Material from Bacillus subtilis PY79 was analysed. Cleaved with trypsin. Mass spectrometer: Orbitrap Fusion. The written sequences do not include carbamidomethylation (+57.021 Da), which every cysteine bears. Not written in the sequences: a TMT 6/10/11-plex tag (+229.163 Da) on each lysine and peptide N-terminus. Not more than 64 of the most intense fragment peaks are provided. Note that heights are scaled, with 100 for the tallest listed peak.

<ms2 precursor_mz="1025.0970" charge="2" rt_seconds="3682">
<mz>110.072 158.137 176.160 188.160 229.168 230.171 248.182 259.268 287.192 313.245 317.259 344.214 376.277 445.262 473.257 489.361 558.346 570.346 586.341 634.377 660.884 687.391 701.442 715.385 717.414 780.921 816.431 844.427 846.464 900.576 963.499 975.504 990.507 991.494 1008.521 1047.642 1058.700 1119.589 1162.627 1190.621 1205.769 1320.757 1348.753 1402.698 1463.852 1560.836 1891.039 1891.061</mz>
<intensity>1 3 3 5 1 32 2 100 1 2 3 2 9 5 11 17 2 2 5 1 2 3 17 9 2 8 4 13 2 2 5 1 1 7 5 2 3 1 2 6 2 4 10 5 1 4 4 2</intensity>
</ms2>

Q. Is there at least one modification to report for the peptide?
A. No, none.

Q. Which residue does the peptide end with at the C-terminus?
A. That is lysine (K).

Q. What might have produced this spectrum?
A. GGELEEFKPDIK 99%

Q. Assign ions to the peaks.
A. 376.277 = y1 | 489.361 = y2 | 701.442 = y4 | 1058.700 = y5 | 1205.769 = y6 | 1463.852 = y8 | 287.192 = b1 | 344.214 = b2 | 473.257 = b3 | 586.341 = b4 | 715.385 = b5 | 844.427 = b6 | 991.494 = b7 | 1348.753 = b8 | 1560.836 = b10 | 780.921 = b10^2 | 445.262 = a3 | 558.346 = a4 | 687.391 = a5 | 816.431 = a6 | 963.499 = a7 | 1320.757 = a8 | 570.346 = internal KPD | 634.377 = internal EFK | 717.414 = internal FKPD | 230.171 = cleaved tag

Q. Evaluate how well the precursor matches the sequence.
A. Using the theoretical m/z of 1025.0954, one obtains an error of +1.6 ppm.